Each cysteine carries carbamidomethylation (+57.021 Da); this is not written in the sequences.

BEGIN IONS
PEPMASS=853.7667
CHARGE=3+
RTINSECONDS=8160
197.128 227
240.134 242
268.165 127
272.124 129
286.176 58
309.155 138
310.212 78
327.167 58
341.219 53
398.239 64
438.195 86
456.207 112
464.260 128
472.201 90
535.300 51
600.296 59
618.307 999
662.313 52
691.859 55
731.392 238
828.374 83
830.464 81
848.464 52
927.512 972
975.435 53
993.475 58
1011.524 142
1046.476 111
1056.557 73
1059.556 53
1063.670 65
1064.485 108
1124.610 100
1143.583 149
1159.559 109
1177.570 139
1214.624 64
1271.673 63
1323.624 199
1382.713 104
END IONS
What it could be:
#1 GSGSVDETLFALPAASEPVIPSSAEK (confidence 90%)
PTMs: none | Formula: C112H179N27O41 | Calculated mass: 2558.2752 Da | Explained intensity: 77% | Bond coverage: 9 of 25 | Protein: Reticulon-4 (Rtn4, Q99P72) | Residues: 164-189 | Organism: Mus musculus | Observed mass: 2558.278 Da
Ion assignments: 197.128 [int PV] | 240.134 [int PAA] | 272.124 [int PSS] | 310.212 [int PVI] | 327.167 [int PAAS] | 456.207 [int PAASE] | 464.260 [y(9)^2] | 472.201 [int PSSAE] | 600.296 [y(6)-H2O] | 618.307 [y(6)] | 691.859 [y(14)^2] | 731.392 [y(7)] | 828.374 [b(9)-H2O] | 830.464 [y(8)] | 927.512 [y(9)] | 975.435 [b(10)-H2O] | 1046.476 [b(11)-H2O] | 1056.557 [y(10)] | 1064.485 [b(11)] | 1143.583 [y(11)] | 1159.559 [b(12)-H2O] | 1177.570 [b(12)] | 1214.624 [y(12)] | 1382.713 [y(14)]

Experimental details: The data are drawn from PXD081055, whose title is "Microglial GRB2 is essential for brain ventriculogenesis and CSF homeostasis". The sample comes from Mus musculus. Experimental condition: material: whole brain; genotype: microglia-specific Grb2 knockout (Cx3cr1-Cre Grb2 fl/fl); health: hydrocephalus. Enzymatic digestion was performed using trypsin. Run on Q Exactive Plus, fragmented with HCD.